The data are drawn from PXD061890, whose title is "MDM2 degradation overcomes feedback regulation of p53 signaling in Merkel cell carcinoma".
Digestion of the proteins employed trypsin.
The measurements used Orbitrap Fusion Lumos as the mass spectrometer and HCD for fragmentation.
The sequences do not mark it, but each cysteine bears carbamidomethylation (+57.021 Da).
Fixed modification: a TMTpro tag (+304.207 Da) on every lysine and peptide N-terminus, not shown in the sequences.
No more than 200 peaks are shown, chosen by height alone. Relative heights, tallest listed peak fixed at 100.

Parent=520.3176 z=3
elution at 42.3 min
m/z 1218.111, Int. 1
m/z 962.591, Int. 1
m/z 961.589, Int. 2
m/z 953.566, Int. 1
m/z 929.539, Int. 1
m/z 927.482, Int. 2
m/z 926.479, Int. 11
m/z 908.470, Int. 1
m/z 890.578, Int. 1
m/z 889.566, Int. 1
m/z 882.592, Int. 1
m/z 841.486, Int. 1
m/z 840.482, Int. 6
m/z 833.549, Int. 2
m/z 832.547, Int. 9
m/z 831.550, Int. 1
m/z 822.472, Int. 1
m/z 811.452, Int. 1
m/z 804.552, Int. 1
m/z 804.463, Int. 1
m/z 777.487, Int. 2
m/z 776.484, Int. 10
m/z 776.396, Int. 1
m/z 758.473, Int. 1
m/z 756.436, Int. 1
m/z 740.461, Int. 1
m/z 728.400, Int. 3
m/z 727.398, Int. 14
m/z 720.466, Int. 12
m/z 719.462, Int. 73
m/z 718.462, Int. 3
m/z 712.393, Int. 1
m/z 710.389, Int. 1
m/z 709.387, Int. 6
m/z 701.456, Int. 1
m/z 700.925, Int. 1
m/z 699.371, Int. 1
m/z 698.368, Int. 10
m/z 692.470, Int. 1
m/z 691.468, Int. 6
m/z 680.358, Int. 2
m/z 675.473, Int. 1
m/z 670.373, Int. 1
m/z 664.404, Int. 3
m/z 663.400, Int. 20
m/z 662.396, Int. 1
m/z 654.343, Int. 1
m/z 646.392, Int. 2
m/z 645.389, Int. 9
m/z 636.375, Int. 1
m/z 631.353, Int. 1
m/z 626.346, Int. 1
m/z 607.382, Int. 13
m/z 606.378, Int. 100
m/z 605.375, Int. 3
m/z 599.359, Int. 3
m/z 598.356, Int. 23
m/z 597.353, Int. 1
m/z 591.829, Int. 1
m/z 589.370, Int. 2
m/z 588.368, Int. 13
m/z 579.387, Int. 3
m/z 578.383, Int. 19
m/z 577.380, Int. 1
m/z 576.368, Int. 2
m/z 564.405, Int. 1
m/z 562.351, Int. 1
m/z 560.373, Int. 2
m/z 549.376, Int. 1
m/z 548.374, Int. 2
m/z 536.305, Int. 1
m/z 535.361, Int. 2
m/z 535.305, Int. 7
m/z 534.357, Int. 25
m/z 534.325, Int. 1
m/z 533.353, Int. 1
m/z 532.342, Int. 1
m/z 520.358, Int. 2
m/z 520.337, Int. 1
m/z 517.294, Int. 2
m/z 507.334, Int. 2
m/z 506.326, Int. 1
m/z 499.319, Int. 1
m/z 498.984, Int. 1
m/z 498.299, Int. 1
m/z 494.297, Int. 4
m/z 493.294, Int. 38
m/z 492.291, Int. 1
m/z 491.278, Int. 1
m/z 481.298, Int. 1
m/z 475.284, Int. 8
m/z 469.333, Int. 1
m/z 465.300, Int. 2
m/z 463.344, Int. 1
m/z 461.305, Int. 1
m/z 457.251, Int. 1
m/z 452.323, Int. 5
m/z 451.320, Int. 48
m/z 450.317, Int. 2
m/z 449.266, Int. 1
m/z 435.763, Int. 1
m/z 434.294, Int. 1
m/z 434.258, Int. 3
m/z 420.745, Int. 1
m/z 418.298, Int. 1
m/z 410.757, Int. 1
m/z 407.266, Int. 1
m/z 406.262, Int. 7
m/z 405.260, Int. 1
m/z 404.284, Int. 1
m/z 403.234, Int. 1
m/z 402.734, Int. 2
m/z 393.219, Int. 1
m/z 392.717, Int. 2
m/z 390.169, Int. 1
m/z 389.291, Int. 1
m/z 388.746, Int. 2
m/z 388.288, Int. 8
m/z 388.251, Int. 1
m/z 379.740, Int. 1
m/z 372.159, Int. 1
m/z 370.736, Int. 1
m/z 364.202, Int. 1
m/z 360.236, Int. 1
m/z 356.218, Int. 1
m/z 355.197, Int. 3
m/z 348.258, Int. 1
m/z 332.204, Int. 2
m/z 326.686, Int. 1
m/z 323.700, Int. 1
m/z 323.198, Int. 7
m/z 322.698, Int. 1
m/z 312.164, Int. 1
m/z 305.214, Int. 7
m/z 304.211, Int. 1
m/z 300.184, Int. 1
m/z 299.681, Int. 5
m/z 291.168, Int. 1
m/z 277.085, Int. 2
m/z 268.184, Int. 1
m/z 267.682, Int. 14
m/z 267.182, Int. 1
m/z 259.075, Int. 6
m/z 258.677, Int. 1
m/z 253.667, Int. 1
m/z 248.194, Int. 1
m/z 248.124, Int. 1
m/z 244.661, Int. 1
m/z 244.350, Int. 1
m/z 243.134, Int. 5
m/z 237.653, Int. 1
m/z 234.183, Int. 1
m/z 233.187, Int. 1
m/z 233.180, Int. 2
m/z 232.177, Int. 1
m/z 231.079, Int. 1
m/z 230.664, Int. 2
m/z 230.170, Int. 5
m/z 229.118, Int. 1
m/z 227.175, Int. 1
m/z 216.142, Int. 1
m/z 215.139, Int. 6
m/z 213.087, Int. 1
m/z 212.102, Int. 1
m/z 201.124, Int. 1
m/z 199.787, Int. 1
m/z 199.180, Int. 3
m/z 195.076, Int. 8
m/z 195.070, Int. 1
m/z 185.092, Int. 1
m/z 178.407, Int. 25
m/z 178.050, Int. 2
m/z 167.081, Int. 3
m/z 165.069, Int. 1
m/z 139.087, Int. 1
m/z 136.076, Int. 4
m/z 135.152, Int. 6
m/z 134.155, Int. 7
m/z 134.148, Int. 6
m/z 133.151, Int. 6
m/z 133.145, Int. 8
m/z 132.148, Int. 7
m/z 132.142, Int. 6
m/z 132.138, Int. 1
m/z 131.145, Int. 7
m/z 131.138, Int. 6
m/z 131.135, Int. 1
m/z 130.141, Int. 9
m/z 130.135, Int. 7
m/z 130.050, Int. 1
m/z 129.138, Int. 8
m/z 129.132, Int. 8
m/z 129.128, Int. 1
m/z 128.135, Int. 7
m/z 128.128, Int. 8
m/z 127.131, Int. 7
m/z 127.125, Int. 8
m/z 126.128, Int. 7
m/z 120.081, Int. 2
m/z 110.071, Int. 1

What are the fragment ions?
mz,ion
126.13,tag reporter
127.13,tag reporter
127.13,tag reporter
128.13,tag reporter
128.14,tag reporter
129.13,tag reporter
129.13,tag reporter
129.14,tag reporter
130.14,tag reporter
130.14,tag reporter
131.14,tag reporter
131.14,tag reporter
131.15,tag reporter
132.14,tag reporter
132.14,tag reporter
132.15,tag reporter
133.15,tag reporter
133.15,tag reporter
134.15,tag reporter
134.16,tag reporter
135.15,tag reporter
199.18,int. II-CO
201.12,int. SI
215.14,int. LE-CO
216.14,int. LE-CO isotope
227.18,int. II
243.13,int. LE
259.08,int. EM[Oxidation]-H2O
267.68,y(2)-CH4SO++
268.18,y(2)-CH4SO++ isotope
277.09,int. EM[Oxidation]
291.17,y(2)-NH3++
299.68,y(2)++
300.18,y(2)++ isotope
305.21,whole tag
332.20,y(3)-CH4SO++
355.20,y(3)-H2O++
356.22,int. ILE
364.20,y(3)++
372.16,int. LEM[Oxidation]-H2O
388.75,y(4)-CH4SO++
390.17,int. LEM[Oxidation]
406.26,b(1)
407.27,b(1) isotope
420.75,y(4)++
434.29,y(1)-NH3
451.32,y(1)
452.32,y(1) isotope
465.30,a(2)
475.28,b(2)-H2O
493.29,b(2)
494.30,b(2) isotope
498.98,parent-CH4SO+++
499.32,parent-CH4SO+++ isotope
534.36,y(2)-CH4SO
535.36,y(2)-CH4SO isotope
578.38,a(3)
579.39,a(3) isotope
588.37,b(3)-H2O
589.37,b(3)-H2O isotope
598.36,y(2)
599.36,y(2) isotope
606.38,b(3)
607.38,b(3) isotope
663.40,y(3)-CH4SO
664.40,y(3)-CH4SO isotope
691.47,a(4)
692.47,a(4) isotope
701.46,b(4)-H2O
709.39,y(3)-H2O
710.39,y(3)-H2O isotope
719.46,b(4)
720.47,b(4) isotope
727.40,y(3)
728.40,y(3) isotope
776.48,y(4)-CH4SO
777.49,y(4)-CH4SO isotope
804.55,a(5)
822.47,y(4)-H2O
832.55,b(5)
833.55,b(5) isotope
840.48,y(4)
841.49,y(4) isotope
889.57,y(5)-CH4SO
953.57,y(5)
961.59,b(6)
962.59,b(6) isotope

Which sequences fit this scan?
#1 TSIILEM[Oxidation]K (99%)